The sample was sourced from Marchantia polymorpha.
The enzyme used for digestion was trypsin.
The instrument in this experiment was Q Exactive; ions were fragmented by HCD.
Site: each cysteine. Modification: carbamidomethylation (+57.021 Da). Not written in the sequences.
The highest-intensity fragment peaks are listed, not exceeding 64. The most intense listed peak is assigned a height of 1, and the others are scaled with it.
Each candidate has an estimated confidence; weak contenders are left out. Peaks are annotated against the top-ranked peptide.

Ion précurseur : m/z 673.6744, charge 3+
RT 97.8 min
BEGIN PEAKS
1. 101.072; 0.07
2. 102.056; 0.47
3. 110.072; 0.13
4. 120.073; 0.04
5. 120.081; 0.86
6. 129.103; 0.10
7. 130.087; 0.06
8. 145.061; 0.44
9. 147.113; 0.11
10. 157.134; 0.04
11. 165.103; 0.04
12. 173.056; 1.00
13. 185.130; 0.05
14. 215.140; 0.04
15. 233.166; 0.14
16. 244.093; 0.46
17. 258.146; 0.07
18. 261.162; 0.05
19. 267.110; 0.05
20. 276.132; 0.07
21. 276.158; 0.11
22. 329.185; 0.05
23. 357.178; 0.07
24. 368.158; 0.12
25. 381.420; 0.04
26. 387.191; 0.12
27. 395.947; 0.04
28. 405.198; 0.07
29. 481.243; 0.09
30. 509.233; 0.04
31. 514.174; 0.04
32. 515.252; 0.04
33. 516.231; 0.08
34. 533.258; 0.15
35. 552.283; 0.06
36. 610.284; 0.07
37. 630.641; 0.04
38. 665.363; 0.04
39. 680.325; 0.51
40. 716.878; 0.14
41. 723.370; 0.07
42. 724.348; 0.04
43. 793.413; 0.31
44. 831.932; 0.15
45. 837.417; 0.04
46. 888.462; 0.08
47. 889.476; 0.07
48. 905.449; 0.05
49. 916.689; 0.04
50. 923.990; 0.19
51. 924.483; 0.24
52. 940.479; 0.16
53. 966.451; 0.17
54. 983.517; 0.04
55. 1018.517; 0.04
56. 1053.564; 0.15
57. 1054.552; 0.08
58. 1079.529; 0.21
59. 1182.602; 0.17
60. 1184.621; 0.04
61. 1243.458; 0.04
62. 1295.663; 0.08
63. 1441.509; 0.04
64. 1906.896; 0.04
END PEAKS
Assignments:
147.113	y1 +K
276.158	y2 +E
405.198	y3 +E
533.258	y4 +Q
680.325	y5 +F
793.413	y6 +L
940.479	y7 +F
1053.564	y8 +L
1182.602	y9 +E
716.878	y11^2+ +HI
831.932	y13^2+ +TE
888.462	y14^2+ +I
923.990	y15^2+ +A
173.056	b1 +(+43.01)-E
244.093	b2 +A
357.178	b3 +I
837.417	b7
966.451	b8 +E
1079.529	b9 +L
129.103	y1-H2O
130.087	y1-NH3
258.146	y2-H2O
387.191	y3-H2O
515.252	y4-H2O
516.231	y4-NH3
145.061	a1
329.185	a3
157.134	internal AI-CO
185.130	internal AI
215.140	internal IT
233.166	internal LF-CO
261.162	internal LF
267.110	internal EH
368.158	internal TEH
481.243	internal ITEH
509.233	internal EHIE
101.072	immonium Q
102.056	immonium E
110.072	immonium H
120.081	immonium F
Match: (+43.01)-EAITEHIELFLFQEEK [90%]
Modified residues: carbamylation on the N-terminus | Elemental formula: C92H139N21O30 | Monoisotopic mass: 2017.9997 Da | Share of listed intensity explained: 84% | Cleavages seen: 13 of 15 | Neutral mass: 2018.001 Da